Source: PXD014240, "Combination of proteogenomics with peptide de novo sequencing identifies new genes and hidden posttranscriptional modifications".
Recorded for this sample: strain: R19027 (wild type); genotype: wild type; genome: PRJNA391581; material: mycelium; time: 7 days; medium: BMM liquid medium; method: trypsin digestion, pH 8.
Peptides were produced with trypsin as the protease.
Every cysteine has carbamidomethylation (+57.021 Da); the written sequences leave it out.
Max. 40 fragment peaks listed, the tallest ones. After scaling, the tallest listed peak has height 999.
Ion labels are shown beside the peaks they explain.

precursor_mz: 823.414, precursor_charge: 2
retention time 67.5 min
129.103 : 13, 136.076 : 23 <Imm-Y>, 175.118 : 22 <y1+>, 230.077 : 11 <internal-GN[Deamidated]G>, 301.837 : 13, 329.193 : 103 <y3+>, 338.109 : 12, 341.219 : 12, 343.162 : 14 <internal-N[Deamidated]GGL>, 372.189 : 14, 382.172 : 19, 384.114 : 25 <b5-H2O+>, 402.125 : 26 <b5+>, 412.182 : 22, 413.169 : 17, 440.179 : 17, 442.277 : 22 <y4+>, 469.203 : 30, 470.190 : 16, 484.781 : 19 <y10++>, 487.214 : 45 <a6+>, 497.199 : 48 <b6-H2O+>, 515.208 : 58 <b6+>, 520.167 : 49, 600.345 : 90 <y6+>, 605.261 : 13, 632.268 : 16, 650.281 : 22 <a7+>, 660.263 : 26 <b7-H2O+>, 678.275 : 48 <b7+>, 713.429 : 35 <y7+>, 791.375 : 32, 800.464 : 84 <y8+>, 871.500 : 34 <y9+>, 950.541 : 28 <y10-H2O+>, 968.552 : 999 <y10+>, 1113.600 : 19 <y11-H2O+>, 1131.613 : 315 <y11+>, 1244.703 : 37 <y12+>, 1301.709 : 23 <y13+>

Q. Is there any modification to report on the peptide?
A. Yep: deamidation on N3.

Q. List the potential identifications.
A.
  DGN[Deamidated]GGLYPASIGTLPGR, 95%

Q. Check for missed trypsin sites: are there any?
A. No site was missed.